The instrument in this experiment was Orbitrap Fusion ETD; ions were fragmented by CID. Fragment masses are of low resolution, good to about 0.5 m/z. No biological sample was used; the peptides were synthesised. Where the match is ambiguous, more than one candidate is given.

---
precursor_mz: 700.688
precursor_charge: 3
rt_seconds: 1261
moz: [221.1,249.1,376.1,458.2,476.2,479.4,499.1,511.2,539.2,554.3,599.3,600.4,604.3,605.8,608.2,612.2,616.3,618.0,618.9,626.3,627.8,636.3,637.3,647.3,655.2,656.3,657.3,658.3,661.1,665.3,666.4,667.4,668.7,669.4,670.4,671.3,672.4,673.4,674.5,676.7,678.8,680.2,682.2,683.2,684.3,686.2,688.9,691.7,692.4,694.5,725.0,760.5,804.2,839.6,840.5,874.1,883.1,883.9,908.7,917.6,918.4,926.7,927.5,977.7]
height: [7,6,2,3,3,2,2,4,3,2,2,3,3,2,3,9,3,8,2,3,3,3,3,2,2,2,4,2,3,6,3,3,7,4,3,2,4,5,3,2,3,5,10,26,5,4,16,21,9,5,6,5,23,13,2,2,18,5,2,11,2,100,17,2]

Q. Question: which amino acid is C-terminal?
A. Lysine, written K.

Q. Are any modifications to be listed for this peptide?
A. No, nothing to report.

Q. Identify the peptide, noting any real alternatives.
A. TFSSASALQIHERTHTGEK (very strong)

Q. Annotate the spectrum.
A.
672.4  y6
604.3  y10++
725.0  y12++
760.5  y13++
804.2  y14++
839.6  y15++
883.1  y16++
926.7  y17++
249.1  b2
917.6  y17-H2O++
612.2  y17-H2O+++
221.1  a2

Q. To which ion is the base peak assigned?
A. m/z 926.7 is identified as y17++, representing the last 17 residues (SSASALQIHERTHTGEK), charge 2+.

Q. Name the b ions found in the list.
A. b2.

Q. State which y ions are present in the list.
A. y6, y10, y12, y13, y14, y15, y16 and y17.